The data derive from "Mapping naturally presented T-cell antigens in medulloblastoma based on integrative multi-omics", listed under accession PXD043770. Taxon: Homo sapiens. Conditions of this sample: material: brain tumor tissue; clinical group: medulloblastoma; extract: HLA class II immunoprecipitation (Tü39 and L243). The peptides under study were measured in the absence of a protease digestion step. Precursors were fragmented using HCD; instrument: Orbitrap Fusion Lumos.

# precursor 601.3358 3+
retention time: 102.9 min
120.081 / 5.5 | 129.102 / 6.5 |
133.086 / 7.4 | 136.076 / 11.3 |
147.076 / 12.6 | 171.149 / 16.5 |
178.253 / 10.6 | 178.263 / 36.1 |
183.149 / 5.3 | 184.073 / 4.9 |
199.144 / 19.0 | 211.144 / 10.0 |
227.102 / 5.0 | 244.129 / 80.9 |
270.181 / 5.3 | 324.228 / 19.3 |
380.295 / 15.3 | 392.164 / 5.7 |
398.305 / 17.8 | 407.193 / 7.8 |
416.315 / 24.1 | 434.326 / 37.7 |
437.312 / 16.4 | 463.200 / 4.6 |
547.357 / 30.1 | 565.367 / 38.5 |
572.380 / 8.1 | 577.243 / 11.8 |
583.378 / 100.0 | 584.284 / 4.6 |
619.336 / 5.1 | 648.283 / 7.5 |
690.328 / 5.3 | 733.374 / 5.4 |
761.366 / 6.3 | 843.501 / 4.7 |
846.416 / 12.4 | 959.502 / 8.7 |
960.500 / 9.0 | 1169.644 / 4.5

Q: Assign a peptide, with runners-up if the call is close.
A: {"VVAPFM[Oxidation]ANIPLLLYPQ": "near certain"}

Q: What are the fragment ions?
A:
ion	m/z
y1+	147.076
y2+	244.129
y3+	407.193
y7+	843.501
b2+	199.144
b3+	270.181
b8+	846.416
b9+	959.502
b11+	1169.644
y2-NH3+	227.102
a2+	171.149
internal-IPL	324.228
internal-PFM[Oxidation]	392.164
internal-IPLL	437.312
internal-APFM[Oxidation]	463.200
internal-PFM[Oxidation]AN	577.243
internal-PFM[Oxidation]ANI	690.328
immonium F	120.081
immonium Y	136.076
b9+ iso1	960.500

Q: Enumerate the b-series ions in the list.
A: b2, b3, b8, b9 and b11.

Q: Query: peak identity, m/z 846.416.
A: m/z 846.416 = b8+; the first 8 residues (VVAPFMAN), charge 1+.

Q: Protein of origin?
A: Prosaposin (PSAP, P07602), residues 167 to 182.